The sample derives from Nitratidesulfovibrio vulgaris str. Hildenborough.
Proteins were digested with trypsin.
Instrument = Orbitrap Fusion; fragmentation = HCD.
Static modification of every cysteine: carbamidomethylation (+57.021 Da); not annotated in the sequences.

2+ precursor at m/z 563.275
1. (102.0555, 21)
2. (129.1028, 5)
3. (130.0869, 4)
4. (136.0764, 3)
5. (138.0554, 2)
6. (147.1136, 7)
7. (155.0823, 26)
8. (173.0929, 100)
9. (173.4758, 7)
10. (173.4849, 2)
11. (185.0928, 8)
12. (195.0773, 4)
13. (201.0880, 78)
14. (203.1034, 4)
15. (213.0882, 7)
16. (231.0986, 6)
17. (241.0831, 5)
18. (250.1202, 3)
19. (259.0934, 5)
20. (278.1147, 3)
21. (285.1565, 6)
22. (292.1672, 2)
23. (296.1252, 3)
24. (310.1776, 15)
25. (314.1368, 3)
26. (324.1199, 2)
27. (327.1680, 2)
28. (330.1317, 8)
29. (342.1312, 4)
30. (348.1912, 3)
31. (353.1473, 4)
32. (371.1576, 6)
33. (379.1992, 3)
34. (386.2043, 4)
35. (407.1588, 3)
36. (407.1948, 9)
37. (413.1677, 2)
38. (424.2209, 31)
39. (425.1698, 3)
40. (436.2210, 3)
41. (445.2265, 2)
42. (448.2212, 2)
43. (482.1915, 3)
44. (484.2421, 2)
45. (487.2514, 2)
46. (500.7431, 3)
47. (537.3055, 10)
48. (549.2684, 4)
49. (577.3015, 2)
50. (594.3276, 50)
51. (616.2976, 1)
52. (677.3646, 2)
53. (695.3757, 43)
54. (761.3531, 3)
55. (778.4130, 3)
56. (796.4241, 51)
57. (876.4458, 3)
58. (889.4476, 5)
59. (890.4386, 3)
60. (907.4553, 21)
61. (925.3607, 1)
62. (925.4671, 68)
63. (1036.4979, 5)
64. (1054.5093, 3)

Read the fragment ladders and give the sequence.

The precursor has m/z 563.275 and charge 2+, which gives a neutral mass of 1124.535 Da.

y-ion ladder, read starting at the C-terminus, from H2O plus a proton (19.018):
y1 147.1136: +128.0958 = K
y2 310.1776: +163.0640 = Y
y3 424.2209: +114.0433 = N
y4 537.3055: +113.0846 = L/I
y5 594.3276: +57.0221 = G
y6 695.3757: +101.0481 = T
y7 796.4241: +101.0484 = T
y8 925.4671: +129.0430 = E
y9 1054.5093: +129.0422 = E
Between the last y ion and the whole peptide (MH+): 71.03 = A

Here is the b series, read from the N-terminus and starting from a proton (1.007):
b2 201.0880: +200.0807 = a gap, perhaps A + E
b3 330.1317: +129.0437 = E

Sequence matched: AEETTGLNYK (theoretical mass 1124.535 Da). Caveat: nothing in these steps tells L from I.

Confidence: near certain, 99%
Peak labels:
102.06  imm(E)
129.10  y1-H2O
130.09  y1-NH3
136.08  imm(Y)
147.11  y1
173.09  a2
185.09  internal TT-H2O
201.09  b2
203.10  internal TT
213.09  internal ET-H2O
231.10  internal ET
241.08  internal EE-H2O
250.12  internal NY-CO
259.09  internal EE
278.11  internal NY
285.16  internal GLN
292.17  y2-H2O
310.18  y2
330.13  b3
348.19  y6 2+
386.20  internal TGLN
407.19  y3-NH3
413.17  b4-H2O
424.22  y3
448.22  internal GLNY
537.31  y4
577.30  y5-NH3
594.33  y5
677.36  y6-H2O
695.38  y6
778.41  y7-H2O
796.42  y7
907.46  y8-H2O
925.47  y8
1036.50  y9-H2O
1054.51  y9